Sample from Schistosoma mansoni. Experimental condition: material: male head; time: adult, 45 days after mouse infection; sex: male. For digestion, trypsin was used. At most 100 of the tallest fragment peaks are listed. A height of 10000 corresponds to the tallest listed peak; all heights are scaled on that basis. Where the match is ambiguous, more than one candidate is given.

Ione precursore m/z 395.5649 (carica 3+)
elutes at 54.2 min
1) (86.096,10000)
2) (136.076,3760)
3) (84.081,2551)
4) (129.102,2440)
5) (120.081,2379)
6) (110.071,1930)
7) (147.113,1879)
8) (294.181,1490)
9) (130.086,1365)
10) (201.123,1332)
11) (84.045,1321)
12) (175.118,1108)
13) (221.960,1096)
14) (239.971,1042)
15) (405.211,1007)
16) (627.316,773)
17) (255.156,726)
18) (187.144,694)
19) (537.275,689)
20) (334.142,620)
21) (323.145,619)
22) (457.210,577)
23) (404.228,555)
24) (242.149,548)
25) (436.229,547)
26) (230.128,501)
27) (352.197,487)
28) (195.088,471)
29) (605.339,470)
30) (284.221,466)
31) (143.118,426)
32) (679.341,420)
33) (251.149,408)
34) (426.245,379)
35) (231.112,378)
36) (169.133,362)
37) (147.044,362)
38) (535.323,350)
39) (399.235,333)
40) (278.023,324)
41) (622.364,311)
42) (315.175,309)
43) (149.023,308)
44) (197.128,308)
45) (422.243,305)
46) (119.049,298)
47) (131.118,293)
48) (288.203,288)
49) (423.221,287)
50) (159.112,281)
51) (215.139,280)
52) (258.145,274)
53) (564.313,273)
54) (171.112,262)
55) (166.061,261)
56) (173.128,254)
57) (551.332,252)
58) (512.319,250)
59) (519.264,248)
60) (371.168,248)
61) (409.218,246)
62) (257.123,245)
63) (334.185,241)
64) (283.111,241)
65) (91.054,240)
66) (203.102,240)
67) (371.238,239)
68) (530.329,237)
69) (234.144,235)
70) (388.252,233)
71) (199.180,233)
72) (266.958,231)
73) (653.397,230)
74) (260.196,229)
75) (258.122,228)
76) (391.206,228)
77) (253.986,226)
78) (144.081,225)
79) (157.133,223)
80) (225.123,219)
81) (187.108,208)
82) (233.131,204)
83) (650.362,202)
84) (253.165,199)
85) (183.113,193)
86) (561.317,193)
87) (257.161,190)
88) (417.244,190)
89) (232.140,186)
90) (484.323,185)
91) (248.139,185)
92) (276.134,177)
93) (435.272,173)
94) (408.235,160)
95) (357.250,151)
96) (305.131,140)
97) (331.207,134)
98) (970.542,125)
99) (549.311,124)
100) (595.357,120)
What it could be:
1. TIHGQIIQFK | 0.99
Modified residues: none | Calculated monoisotopic mass: 1183.6713 Da | Mass error: +1.3 ppm | Explained intensity: 57% | Neutral mass: 1183.673 Da | Order not fixed by the main ion series: T1-I2
Peak identities:
- immonium Q-NH3, 84.045
- immonium K-NH3, 84.081
- immonium L/I, 86.096
- immonium H, 110.071
- immonium F, 120.081
- y1-H2O+, 129.102
- y1-NH3+, 130.086
- y1+, 147.113
- a2+, 187.144
- int HG, 195.088
- b2-H2O+, 197.128
- b2+, 215.139
- int QI, 242.149
- int QF-CO, 248.139
- int IH, 251.149
- int QF, 276.134
- y2+, 294.181
- int HGQ, 323.145
- b3-H2O+, 334.185
- b3+, 352.197
- b4-H2O+, 391.206
- y3-H2O+, 404.228
- y3-NH3+, 405.211
- b4+, 409.218
- y7++, 417.244
- y3+, 422.243
- int IHGQ, 436.229
- b5-H2O+, 519.264
- y4+, 535.323
- b5+, 537.275
- a6+, 622.364
- b6+, 650.362
- y8+, 970.542